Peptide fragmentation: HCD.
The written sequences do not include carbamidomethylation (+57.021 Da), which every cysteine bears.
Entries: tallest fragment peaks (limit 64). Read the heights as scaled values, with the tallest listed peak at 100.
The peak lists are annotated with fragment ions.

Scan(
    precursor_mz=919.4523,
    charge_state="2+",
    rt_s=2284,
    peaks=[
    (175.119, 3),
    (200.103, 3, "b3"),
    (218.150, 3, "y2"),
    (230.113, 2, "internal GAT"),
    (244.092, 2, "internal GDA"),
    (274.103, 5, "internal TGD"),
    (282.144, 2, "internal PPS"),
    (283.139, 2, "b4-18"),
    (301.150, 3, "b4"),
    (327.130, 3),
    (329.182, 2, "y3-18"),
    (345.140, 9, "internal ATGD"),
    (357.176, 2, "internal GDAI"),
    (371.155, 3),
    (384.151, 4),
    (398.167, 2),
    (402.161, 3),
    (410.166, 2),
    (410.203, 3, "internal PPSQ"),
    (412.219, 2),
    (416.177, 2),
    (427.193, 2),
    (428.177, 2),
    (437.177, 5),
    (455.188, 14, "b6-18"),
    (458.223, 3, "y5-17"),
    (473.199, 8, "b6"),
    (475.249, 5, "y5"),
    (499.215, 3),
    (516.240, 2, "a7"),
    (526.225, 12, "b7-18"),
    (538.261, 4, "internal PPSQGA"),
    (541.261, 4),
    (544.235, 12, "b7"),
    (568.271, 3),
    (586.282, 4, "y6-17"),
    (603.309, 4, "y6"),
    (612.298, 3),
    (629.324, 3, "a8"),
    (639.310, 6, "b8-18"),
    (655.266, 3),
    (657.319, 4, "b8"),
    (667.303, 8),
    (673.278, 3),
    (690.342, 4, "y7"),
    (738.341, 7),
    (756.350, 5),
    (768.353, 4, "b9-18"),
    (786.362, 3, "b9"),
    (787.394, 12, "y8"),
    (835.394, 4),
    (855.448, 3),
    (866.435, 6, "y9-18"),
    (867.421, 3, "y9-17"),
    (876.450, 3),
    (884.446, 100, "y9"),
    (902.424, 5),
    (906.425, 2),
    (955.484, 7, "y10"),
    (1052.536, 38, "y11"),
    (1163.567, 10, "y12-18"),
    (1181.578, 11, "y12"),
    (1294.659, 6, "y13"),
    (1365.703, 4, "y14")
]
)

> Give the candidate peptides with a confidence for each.
AGATGDAIEPAPPSQGAEAK (0.95)